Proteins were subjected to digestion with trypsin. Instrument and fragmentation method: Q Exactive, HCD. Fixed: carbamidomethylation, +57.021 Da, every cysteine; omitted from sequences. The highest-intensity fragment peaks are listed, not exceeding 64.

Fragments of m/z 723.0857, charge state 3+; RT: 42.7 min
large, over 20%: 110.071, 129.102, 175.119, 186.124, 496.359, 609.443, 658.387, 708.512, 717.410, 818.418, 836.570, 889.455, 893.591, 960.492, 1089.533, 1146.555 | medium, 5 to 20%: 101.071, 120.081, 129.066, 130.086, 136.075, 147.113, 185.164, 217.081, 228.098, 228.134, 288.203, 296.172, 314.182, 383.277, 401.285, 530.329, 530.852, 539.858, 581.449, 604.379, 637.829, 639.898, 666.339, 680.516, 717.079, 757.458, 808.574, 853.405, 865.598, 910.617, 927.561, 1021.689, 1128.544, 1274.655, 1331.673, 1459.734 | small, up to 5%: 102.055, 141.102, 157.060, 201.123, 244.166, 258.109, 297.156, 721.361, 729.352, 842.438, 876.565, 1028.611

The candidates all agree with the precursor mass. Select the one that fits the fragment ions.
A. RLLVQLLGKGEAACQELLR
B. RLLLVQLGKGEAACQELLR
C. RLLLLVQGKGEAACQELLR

Best fit: C

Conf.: 99%
Annotated peaks:
- y1 +R, 175.119
- y2 +L, 288.203
- y3 +L, 401.285
- y4 +E, 530.329
- y5 +Q, 658.387
- y6 +C, 818.418
- y7 +A, 889.455
- y8 +A, 960.492
- y9 +E, 1089.533
- y10 +G, 1146.555
- y11 +K, 1274.655
- y11 2+, 637.829
- y12 +G, 1331.673
- y12 2+, 666.339
- y13 +Q, 1459.734
- b3 +RLL, 383.277
- b4 +L, 496.359
- b5 +L, 609.443
- b6 +V, 708.512
- b7 +Q, 836.570
- b8 +G, 893.591
- b9 +K, 1021.689
- b10 2+ +G, 539.858
- b11 2+ +E, 604.379
- b12 2+ +A, 639.898
- y10-H2O, 1128.544
- y13-H2O 2+, 721.361
- b8-NH3, 876.565
- b10-H2O 2+, 530.852
- a5, 581.449
- a6, 680.516
- a7, 808.574
- a8, 865.598
- parent-H2O 3+, 717.079
- parent-NH3 3+, 717.410
- GK internal, 186.124
- VQ internal, 228.134
- QE internal, 258.109
- QGK internal, 314.182
- imm Q, 101.071
- imm E, 102.055